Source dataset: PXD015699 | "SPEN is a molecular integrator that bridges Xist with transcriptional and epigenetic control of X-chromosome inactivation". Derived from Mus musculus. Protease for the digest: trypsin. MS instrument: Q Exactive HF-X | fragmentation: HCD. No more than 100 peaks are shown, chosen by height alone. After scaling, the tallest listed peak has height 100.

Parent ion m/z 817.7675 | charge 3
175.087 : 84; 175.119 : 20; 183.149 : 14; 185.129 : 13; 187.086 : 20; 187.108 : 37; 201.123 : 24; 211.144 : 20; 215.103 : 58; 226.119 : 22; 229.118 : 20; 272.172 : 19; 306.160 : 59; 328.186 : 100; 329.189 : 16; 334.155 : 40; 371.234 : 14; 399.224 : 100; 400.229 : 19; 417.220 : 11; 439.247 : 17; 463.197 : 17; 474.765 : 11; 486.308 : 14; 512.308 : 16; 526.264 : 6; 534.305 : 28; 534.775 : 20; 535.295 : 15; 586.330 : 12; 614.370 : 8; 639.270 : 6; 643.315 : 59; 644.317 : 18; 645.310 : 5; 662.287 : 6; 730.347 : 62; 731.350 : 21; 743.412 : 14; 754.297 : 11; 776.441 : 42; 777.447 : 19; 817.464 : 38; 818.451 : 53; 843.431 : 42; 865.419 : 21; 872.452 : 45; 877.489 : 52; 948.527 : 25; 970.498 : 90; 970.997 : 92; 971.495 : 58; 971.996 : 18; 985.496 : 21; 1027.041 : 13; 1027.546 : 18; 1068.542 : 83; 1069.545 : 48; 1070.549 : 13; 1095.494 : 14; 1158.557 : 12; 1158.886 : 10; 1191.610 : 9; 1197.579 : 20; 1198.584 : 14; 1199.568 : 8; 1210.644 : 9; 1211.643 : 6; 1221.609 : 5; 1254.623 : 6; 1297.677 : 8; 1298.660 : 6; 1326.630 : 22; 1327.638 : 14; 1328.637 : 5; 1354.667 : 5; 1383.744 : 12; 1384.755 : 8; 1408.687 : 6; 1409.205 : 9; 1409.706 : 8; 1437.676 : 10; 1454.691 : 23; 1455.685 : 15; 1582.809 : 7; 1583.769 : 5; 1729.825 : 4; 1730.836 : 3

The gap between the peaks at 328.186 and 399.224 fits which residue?
The separation is 71.038, consistent with alanine (A) at residue mass 71.037.

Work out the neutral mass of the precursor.
(m/z − 1.00728) × 3 = 2450.281 Da.

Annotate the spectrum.
y1 = 175.119, int. LP-CO = 183.149, int. LA = 185.129, a2 = 187.108, int. LS = 201.123, int. LP = 211.144, b2 = 215.103, int. PQ = 226.119, b3 = 328.186, b3 13C = 329.189, b4 = 399.224, b4 13C = 400.229, y4 = 417.220, int. PIFK = 486.308, b5 = 512.308, y10-NH3 2+ = 526.264, y10 2+ = 534.775, int. PIFKQ = 614.370, y6 = 643.315, y6 13C = 644.317, y7 = 730.347, y7 13C = 731.350, int. PIFKQE = 743.412, y8 = 843.431, y17 2+ = 970.498, y17 2+ 13C = 970.997, y17 2+ 13C2 = 971.495, y17 2+ 13C3 = 971.996, y18 2+ = 1027.041, y18 2+ 13C = 1027.546, y10 = 1068.542, y10 13C = 1069.545, y10 13C2 = 1070.549, y11 = 1197.579, y11 13C = 1198.584, y12 = 1326.630, y12 13C = 1327.638, y12 13C2 = 1328.637, b12 = 1383.744, b12 13C = 1384.755, y13 = 1454.691, y13 13C = 1455.685

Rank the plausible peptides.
{"DVLALPIFKQEEPQLSPENGAR": "firm"}

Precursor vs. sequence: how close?
By calculation the m/z is 817.7675, which means an error of +0.1 ppm.

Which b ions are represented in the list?
b2, b3, b4, b5 and b12.

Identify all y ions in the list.
y1, y4, y6, y7, y8, y10, y11, y12, y13, y17 and y18.